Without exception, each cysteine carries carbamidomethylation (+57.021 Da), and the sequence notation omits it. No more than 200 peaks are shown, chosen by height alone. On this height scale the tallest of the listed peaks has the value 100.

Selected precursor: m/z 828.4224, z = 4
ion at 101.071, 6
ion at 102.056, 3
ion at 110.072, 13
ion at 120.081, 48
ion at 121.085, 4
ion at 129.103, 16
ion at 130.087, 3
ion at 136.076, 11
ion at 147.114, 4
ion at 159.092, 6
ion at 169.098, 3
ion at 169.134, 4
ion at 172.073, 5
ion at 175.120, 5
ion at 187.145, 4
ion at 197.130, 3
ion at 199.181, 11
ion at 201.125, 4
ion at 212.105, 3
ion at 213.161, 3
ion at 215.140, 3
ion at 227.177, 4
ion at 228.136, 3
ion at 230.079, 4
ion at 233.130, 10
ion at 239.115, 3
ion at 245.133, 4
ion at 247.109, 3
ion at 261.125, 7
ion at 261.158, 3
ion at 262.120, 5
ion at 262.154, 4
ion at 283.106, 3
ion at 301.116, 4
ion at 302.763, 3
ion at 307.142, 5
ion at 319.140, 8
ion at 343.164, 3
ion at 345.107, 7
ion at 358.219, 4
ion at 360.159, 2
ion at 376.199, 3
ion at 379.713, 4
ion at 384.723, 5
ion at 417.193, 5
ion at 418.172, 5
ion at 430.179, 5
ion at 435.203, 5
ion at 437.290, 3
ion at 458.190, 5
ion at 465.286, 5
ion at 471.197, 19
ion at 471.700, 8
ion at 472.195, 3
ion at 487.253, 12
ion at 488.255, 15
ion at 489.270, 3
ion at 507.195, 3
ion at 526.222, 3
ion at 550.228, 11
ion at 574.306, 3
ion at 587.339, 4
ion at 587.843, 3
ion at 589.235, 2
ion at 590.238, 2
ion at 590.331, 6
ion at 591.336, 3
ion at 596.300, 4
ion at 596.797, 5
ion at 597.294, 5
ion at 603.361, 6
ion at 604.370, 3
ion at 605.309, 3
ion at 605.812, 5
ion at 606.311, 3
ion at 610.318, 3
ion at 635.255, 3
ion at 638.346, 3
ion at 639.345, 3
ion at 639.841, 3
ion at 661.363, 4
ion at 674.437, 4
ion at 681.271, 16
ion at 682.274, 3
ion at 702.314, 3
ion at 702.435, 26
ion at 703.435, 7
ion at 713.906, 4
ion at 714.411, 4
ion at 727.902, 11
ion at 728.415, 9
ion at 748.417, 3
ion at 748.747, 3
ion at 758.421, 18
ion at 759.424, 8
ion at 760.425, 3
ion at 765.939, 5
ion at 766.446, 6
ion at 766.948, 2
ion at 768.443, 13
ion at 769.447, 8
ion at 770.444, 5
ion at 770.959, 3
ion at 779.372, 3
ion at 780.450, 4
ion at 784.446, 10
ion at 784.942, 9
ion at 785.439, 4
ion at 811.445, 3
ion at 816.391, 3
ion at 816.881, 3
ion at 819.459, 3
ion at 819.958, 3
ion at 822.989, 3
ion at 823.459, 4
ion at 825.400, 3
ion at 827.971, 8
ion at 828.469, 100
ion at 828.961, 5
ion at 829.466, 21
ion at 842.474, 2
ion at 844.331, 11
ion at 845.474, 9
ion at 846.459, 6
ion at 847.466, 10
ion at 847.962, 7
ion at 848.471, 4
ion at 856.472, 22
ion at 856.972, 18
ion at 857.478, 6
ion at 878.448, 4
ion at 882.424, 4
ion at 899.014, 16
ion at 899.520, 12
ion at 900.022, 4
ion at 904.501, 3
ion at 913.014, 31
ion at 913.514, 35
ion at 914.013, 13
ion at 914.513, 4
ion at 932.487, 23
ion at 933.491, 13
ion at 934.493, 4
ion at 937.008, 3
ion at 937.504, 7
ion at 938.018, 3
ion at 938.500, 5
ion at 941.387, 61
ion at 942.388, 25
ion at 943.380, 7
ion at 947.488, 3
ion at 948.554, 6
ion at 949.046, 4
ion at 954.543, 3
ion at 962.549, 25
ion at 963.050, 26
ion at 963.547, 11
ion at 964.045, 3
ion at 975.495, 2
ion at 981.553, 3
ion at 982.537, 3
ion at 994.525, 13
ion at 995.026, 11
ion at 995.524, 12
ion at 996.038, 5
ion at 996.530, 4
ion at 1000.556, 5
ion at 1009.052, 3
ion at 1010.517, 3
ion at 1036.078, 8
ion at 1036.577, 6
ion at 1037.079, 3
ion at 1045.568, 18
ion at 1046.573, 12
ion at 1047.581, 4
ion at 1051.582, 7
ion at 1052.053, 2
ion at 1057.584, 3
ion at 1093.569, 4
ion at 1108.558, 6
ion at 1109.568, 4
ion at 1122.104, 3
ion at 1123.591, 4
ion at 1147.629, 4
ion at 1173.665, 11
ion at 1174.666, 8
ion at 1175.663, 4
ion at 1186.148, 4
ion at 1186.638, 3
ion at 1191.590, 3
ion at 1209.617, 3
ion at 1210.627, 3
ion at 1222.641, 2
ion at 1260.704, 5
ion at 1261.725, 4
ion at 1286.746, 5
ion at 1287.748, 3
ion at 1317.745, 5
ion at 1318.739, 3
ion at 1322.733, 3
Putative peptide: RFISVVPSNFIGHLSGLVFNGQPYMDQCK
Probability: 0.99
Precursor error: +5.4 ppm
Cleavages seen: 19 of 28
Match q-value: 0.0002
Measured neutral mass: 3309.660 Da
Order not shown by the fragments: R1-V5, P7-N9, S15-G16, N20-Q22
What each peak is: 101.071 imm Q, 110.072 imm H, 120.081 imm F, 121.085 imm F M+1, 129.103 y1-H2O, 130.087 y1-NH3, 136.076 imm Y, 147.114 y1, 169.134 int. VP-CO, 172.073 int. NG, 197.130 int. VP, 201.125 int. IS, 213.161 int. LV, 233.130 int. PY-CO, 261.125 int. PY, 261.158 int. FI, 262.120 int. NF, 307.142 y2, 319.140 int. FNG, 417.193 y3-H2O, 418.172 y3-NH3, 435.203 y3, 471.197 y7^2, 471.700 y7^2 M+1, 507.195 int. PYMD, 526.222 y8-H2O^2, 550.228 y4, 603.361 b5, 604.370 b5 M+1, 635.255 int. PYMDQ, 674.437 a6, 681.271 y5, 682.274 y5 M+1, 702.435 b6, 703.435 b6 M+1, 727.902 b13^2, 784.446 b14^2, 784.942 b14^2 M+1, 785.439 b14^2 M+2, 819.459 b15-NH3^2, 819.958 b15-NH3^2 M+1, 844.331 y6, 847.466 b16-H2O^2, 847.962 b16-H2O^2 M+1, 848.471 b16-H2O^2 M+2, 856.472 b16^2, 856.972 b16^2 M+1, 857.478 b16^2 M+2, 904.501 b17-NH3^2, 913.014 b17^2, 913.514 b17^2 M+1, 914.013 b17^2 M+2, 914.513 b17^2 M+3, 941.387 y7, 942.388 y7 M+1, 962.549 b18^2, 963.050 b18^2 M+1, 963.547 b18^2 M+2, 964.045 b18^2 M+3, 982.537 b9-H2O, 1000.556 b9, 1036.078 b19^2, 1036.577 b19^2 M+1, 1037.079 b19^2 M+2, 1147.629 b10, 1260.704 b11, 1317.745 b12, 1318.739 b12 M+1
Likely interfering peptide: IITHPNFNGNTLDNDIMLIKLSSPATLNSR (4+, m/z 828.19): 175.120 y1, 227.177 b2, 465.286 b4, 590.331 y5, 661.363 y6, 758.421 y7, 932.487 y9, 1045.568 y10, 1108.558 b10, 1173.665 y11, 1286.746 y12

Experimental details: The study covers Mus musculus and Rattus norvegicus. The enzyme used for digestion was trypsin. Fragmentation = HCD.